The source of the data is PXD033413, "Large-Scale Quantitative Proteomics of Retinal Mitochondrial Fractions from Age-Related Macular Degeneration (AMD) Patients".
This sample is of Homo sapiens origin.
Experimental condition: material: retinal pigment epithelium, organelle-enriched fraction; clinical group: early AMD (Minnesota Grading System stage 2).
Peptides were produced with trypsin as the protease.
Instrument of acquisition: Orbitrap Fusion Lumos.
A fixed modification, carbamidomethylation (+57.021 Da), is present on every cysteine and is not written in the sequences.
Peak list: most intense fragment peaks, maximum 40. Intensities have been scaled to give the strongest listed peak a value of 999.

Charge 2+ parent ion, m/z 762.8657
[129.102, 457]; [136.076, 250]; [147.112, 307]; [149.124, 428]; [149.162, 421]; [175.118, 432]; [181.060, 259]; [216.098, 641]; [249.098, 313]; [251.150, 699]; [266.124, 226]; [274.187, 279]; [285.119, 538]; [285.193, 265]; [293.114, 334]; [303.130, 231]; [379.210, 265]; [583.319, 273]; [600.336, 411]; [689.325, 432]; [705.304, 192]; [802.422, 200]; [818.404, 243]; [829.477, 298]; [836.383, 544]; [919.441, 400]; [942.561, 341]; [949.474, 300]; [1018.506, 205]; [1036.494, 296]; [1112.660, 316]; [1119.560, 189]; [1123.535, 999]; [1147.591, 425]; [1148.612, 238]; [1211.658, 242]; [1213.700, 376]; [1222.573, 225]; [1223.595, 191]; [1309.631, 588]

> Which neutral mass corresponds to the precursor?
The m/z less the proton mass (1.00728), all multiplied by 2, is 1523.717 Da.

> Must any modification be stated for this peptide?
Nope.

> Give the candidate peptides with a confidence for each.
SQSVSSLFGEDNVR [0.99]

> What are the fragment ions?
175.118 -> y1, 216.098 -> b2, 274.187 -> y2, 285.119 -> b3-H2O, 303.130 -> b3, 689.325 -> y6, 818.404 -> b8-H2O, 836.383 -> y7, 949.474 -> y8, 1018.506 -> y9-H2O, 1036.494 -> y9, 1123.535 -> y10, 1309.631 -> y12

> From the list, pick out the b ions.
b2 and b3.

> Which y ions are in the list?
y1, y2, y6, y7, y8, y9, y10 and y12.

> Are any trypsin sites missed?
The peptide contains none.

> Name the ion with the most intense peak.
The identity of the m/z 1123.535 peak is y10: the last 10 residues (SSLFGEDNVR), charge 1+.